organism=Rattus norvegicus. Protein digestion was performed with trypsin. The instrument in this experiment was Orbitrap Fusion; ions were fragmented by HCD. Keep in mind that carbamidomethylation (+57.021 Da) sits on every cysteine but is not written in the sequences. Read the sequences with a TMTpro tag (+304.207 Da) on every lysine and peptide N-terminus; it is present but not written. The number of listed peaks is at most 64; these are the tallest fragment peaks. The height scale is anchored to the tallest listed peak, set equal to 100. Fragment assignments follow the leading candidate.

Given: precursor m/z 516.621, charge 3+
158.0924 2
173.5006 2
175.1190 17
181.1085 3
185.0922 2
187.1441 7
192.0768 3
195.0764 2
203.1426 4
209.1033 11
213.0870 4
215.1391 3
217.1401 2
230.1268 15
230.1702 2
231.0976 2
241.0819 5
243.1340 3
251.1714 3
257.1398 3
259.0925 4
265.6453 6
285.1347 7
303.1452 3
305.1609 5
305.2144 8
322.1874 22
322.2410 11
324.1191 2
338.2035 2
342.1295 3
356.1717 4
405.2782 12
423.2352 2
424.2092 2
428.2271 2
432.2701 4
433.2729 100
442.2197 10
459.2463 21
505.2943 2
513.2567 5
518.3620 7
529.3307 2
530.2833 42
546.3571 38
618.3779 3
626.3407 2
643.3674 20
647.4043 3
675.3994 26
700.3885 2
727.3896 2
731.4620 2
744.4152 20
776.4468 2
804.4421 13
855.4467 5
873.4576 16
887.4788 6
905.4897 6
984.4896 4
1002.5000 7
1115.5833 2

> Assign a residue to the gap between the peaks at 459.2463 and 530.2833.
Taking the difference yields 71.0370, in agreement with alanine (A), residue mass 71.0371.

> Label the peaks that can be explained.
158.09 y1-17, 175.12 y1, 181.11 internal-AH-28, 187.14 internal-TL-28, 209.10 internal-AH, 213.09 internal-ET-18, 215.14 internal-TL, 230.13 y3(2+), 231.10 internal-ET, 241.08 internal-EE-18, 243.13 internal-IE, 257.14 internal-HF-28, 259.09 internal-EE, 265.65 y4(2+), 285.13 internal-HF, 305.16 y2-17, 305.21 intact tag, 322.19 y2, 356.17 internal-AHF, 405.28 a1, 423.24 internal-TLAH, 428.23 y7-18(2+), 433.27 b1, 442.22 y3-17, 459.25 y3, 513.26 y4-17, 518.36 a2, 529.33 b2-17, 530.28 y4, 546.36 b2, 626.34 y5-17, 643.37 y5, 647.40 a3, 675.40 b3, 727.39 y6-17, 744.42 y6, 776.45 a4, 804.44 b4, 855.45 y7-18, 873.46 y7, 887.48 b5-18, 905.49 b5, 984.49 y8-18, 1002.50 y8, 1115.58 y9

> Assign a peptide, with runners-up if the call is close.
#1 QIEETLAHFR | secure

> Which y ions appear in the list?
y1, y2, y3, y4, y5, y6, y7, y8 and y9.

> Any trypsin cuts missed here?
None were missed.

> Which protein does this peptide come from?
Hexokinase-1 (Hk1, P05708), residues 469 to 478.

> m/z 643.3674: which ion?
The peak at m/z 643.3674 comes from y5, that is, the last 5 residues (LAHFR), charge 1+.